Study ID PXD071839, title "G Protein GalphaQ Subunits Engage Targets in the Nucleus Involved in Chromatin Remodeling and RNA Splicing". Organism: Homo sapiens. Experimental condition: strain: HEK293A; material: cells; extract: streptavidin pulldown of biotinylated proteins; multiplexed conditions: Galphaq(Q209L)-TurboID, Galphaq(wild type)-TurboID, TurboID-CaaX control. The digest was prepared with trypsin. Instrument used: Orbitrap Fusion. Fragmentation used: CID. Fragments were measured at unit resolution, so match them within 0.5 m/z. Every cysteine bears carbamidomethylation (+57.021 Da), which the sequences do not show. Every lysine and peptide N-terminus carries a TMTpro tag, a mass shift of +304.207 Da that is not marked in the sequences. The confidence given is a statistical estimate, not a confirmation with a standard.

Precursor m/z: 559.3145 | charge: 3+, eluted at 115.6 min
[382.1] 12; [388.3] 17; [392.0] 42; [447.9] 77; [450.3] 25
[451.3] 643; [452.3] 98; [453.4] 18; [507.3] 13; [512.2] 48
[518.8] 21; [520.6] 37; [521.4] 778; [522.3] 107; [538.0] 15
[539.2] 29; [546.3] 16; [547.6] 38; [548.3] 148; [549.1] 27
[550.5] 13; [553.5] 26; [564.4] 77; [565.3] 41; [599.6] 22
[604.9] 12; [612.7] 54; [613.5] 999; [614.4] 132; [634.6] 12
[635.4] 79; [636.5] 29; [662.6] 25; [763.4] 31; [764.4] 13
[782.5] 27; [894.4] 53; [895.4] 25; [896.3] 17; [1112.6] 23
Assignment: NTNEMFAIK
Certainty: near certain, 99%
Elemental formula: C62[13C]14H124N14[15N]4O21S
Monoisotopic mass: 1674.9260 Da
Share of listed intensity explained: 78%
Protein: Serine/threonine-protein kinase N2 (PKN2, Q16513)
Protein's organism: Homo sapiens
Observed mass: 1674.922 Da
Residues whose order the peaks leave open: N1-E4
Peak labels: 451.3 y1, 564.4 y2, 635.4 y3, 782.5 y4, 392.0 y4++, 763.4 b4, 894.4 b5, 447.9 b5++, 521.4 b6++, 1112.6 b7, 613.5 b8++, 512.2 b6-H2O++, 452.3 y1 isotope, 636.5 y3 isotope, 764.4 b4 isotope, 895.4 b5 isotope